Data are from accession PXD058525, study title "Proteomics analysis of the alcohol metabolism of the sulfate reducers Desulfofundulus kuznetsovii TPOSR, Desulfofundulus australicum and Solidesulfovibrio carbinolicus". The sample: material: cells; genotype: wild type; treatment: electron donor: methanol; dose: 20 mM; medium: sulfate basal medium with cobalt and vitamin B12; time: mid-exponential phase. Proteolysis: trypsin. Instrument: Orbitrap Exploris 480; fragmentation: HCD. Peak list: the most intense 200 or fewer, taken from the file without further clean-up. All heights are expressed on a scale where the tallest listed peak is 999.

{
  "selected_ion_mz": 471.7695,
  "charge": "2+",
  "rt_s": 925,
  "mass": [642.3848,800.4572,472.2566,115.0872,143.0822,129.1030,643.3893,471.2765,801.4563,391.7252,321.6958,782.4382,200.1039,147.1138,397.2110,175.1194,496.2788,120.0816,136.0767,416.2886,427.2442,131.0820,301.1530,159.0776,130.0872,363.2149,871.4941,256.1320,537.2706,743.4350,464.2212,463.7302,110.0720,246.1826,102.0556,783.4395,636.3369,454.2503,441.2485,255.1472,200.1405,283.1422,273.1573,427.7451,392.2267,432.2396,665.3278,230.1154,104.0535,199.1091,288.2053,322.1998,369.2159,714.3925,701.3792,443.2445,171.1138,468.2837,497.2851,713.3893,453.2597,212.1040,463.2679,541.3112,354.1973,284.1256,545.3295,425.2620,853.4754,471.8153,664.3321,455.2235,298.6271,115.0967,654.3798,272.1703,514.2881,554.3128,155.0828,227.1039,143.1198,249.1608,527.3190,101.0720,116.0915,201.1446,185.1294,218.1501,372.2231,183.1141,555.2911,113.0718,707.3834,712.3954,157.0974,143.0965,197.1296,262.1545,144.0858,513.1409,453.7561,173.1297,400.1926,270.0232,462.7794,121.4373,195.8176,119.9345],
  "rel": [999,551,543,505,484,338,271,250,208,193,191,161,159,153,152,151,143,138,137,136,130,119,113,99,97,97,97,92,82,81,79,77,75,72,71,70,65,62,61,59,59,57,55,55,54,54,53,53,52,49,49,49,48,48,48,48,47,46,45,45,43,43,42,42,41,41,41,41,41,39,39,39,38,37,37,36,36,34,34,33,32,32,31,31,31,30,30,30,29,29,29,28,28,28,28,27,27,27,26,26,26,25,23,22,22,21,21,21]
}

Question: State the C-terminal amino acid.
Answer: K, that is, lysine.

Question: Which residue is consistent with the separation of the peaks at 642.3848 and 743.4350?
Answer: That is a gap of 101.0502, so it matches threonine (T) (residue mass 101.0477).

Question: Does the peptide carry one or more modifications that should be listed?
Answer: No, nothing to report.

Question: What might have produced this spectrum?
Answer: AAGTPEGLVK (0.99)

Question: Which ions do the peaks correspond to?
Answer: 642.3848 = y6, 800.4572 = y8, 115.0872 = a2, 143.0822 = b2, 129.1030 = y1-H2O, 643.3893 = y6+i, 801.4563 = y8+i, 391.7252 = y8-H2O(2+), 321.6958 = y6(2+), 782.4382 = y8-H2O, 200.1039 = b3, 147.1138 = y1, 397.2110 = PEGL internal, 496.2788 = PEGLV internal, 416.2886 = y4, 427.2442 = y9-H2O(2+), 131.0820 = GT-CO internal, 301.1530 = b4, 159.0776 = GT internal, 130.0872 = y1-NH3, 363.2149 = y7-H2O(2+), 871.4941 = y9, 256.1320 = GTP internal, 743.4350 = y7, 246.1826 = y2, 102.0556 = imm(E), 783.4395 = y8-H2O+i, 283.1422 = b4-H2O, 273.1573 = a4, 427.7451 = y9-H2O(2+)+i, 392.2267 = y8-H2O(2+)+i, 230.1154 = AGT internal, 199.1091 = TP internal, 322.1998 = y6(2+)+i, 171.1138 = GL internal, 497.2851 = PEGLV internal+i, 212.1040 = AGT-H2O internal, 284.1256 = PEG internal, 545.3295 = y5, 853.4754 = y9-H2O, 227.1039 = PE internal, 143.1198 = GL-CO internal, 527.3190 = y5-H2O, 116.0915 = a2+i, 372.2231 = y7(2+), 144.0858 = b2+i

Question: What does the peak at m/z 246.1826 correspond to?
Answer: The signal at m/z 246.1826 corresponds to y2, namely the last 2 residues (VK), charge 1+.

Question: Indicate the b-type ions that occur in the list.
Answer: b2, b3 and b4.

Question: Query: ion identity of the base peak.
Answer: For m/z 642.3848, the assignment is y6: the last 6 residues (PEGLVK), charge 1+.